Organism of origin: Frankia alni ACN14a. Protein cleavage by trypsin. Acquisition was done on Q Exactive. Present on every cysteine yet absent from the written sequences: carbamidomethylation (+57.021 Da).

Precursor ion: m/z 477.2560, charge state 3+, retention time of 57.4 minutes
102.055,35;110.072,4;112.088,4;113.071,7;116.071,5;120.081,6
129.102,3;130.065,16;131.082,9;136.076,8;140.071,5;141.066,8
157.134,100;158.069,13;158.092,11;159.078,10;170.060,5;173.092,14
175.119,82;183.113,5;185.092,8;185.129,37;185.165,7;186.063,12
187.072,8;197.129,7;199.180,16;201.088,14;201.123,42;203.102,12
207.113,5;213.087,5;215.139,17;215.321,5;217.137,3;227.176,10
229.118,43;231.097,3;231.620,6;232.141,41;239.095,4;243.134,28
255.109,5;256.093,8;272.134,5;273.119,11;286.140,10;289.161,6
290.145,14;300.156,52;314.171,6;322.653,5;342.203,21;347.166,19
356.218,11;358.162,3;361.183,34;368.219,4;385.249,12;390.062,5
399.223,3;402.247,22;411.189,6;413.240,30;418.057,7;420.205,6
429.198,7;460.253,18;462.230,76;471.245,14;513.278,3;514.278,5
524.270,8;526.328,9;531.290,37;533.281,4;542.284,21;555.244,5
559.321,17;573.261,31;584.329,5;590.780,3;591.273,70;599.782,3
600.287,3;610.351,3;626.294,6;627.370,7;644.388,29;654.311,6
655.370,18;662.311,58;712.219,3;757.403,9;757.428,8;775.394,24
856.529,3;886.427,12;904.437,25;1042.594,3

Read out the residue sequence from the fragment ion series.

The precursor sits at m/z 477.2560 with charge 3+, so the neutral mass is 1428.746 Da.

In the y series, reading runs from the C-terminus and begins at water plus a proton (19.018):
y1 175.119: +156.101 = R
y2 290.145: +115.026 = D
y3 361.183: +71.038 = A
y4 462.230: +101.047 = T
y5 591.273: +129.043 = E
y6 662.311: +71.038 = A
y7 775.394: +113.083 = L/I
y8 904.437: +129.043 = E
The whole peptide (MH+) lies 525.32 above the last y ion, matching an unassigned stretch

b series | from N-terminus | start H+ (1.007):
b2 185.129: +184.122 = a gap (could be A + L/I, in either order)
b3 300.156: +115.027 = D
b4 413.240: +113.084 = L/I
b5 526.328: +113.088 = L/I
b6 655.370: +129.042 = E

Combined: <gap 184.122>DLLELAETADR. These steps give only the mass of each gap. I and L are not distinguished.

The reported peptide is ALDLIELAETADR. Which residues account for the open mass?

The gap of 184.122 is AL, calculated 184.121.
Total: 1428.746 Da calculated, 1428.746 Da from the precursor.

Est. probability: 99%
Matched peaks:
175.119 → y1+
290.145 → y2+
361.183 → y3+
462.230 → y4+
231.620 → y4++
591.273 → y5+
662.311 → y6+
775.394 → y7+
904.437 → y8+
185.129 → b2+
300.156 → b3+
413.240 → b4+
526.328 → b5+
655.370 → b6+
158.092 → y1-NH3+
272.134 → y2-H2O+
273.119 → y2-NH3+
573.261 → y5-H2O+
322.653 → y6-H2O++
886.427 → y8-H2O+
157.134 → a2+
627.370 → a6+
159.078 → internal AD-CO
173.092 → internal TA
187.072 → internal AD
199.180 → internal LI-CO
201.088 → internal AE
201.123 → internal LD-CO
203.102 → internal ET-CO
213.087 → internal ET-H2O
215.139 → internal IE-CO
227.176 → internal LI
229.118 → internal LD
231.097 → internal ET
243.134 → internal IE
314.171 → internal ELA
342.203 → internal LDL
356.218 → internal LIE
471.245 → internal DLIE
102.055 → Imm-E
112.088 → Imm-R-NH3